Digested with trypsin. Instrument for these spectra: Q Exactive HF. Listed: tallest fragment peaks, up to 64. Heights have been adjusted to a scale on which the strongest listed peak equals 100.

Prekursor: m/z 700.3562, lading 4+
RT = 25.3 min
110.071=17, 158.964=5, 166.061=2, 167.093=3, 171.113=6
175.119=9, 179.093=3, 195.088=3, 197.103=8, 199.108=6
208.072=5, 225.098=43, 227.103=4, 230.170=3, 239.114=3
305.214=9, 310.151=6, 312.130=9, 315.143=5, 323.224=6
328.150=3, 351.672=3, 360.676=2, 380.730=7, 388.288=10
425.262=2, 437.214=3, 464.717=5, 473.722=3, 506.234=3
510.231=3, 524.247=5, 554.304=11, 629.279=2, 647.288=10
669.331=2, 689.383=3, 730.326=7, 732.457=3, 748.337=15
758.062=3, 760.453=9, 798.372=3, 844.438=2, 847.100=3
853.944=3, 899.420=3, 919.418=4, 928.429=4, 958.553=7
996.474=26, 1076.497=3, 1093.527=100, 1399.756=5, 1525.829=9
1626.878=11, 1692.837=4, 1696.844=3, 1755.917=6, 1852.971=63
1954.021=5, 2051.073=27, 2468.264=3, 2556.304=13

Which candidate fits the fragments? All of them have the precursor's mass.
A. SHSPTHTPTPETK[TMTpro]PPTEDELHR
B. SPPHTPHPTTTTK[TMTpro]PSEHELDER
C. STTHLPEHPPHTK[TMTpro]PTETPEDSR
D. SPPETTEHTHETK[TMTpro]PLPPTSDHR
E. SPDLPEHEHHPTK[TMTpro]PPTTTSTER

A; SHSPTHTPTPETK[TMTpro]PPTEDELHR. Matched b and y ions stand at 20 for A, 2 for B, 1 for C, 1 for D and 1 for E.

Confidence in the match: 0.99
What each peak is:
* 1093.527 = y(9)
* 1852.971 = y(13)
* 225.098 = b(2)
* 2051.073 = y(15)
* 996.474 = y(8)
* 110.071 = Imm-H
* 748.337 = b(7)
* 2556.304 = y(20)-H2O
* 1626.878 = y(11)
* 554.304 = y(4)
* 647.288 = b(6)
* 305.214 = whole tag
* 312.130 = b(3)
* 1525.829 = y(10)
* 175.119 = y(1)
* 760.453 = PETK[TMTpro] internal
* 197.103 = a(2)
* 730.326 = b(7)-H2O
* 958.553 = PTPETK[TMTpro] internal
* 171.113 = PT-CO internal
* 1755.917 = y(12)
* 199.108 = PT internal
* 1954.021 = y(14)
* 464.717 = b(9)-H2O 2+
* 315.143 = b(6)-H2O 2+
* 928.429 = b(9)-H2O
* 227.103 = PE internal
* 437.214 = PTHT internal
* 473.722 = b(9) 2+
* 510.231 = b(5)
* 239.114 = TH internal
* 1076.497 = y(9)-NH3
* 899.420 = y(7)
* 328.150 = TPE internal
* 798.372 = y(6)
* 844.438 = b(13)-H2O 2+
* 425.262 = y(3)
* 629.279 = b(6)-H2O
* 669.331 = y(5)